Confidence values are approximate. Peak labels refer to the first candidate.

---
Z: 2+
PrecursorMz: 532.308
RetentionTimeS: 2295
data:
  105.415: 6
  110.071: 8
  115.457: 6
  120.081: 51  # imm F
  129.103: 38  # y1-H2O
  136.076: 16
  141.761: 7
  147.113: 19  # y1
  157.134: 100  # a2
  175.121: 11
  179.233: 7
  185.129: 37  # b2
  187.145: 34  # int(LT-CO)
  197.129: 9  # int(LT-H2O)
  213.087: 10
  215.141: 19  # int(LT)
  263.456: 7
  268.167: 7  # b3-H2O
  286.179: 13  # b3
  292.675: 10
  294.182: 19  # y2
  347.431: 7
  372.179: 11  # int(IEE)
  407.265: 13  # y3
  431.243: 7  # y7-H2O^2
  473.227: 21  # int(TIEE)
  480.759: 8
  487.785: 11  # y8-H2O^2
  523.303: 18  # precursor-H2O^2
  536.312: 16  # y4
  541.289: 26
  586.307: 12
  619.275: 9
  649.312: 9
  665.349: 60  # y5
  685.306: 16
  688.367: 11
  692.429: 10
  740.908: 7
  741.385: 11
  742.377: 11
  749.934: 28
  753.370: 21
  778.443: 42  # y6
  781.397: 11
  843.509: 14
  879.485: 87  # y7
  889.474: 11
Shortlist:
- ALTIEEIFK (0.99)
Modified residues: none
Molecular formula: C50H82N10O15
Calculated monoisotopic mass: 1062.5961 Da
Share of listed intensity explained: 67%
Measured neutral mass: 1062.601 Da
Stretches of unproven order: A1-L2

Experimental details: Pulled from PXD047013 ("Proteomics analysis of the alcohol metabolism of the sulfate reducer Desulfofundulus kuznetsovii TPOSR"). Origin (species): Desulfofundulus sp. TPOSR. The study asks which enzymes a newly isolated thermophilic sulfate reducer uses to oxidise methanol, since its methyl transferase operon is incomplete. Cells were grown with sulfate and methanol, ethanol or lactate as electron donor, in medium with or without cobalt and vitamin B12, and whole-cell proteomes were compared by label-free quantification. Experimental condition: strain: TPOSR (DSM 110707); genome: GCF_011393055.1; material: cells; treatment: lactate (20 mM) as electron donor; time: mid-exponential phase. The proteins were cleaved with trypsin. Recorded with HCD fragmentation (instrument: Orbitrap Exploris 480).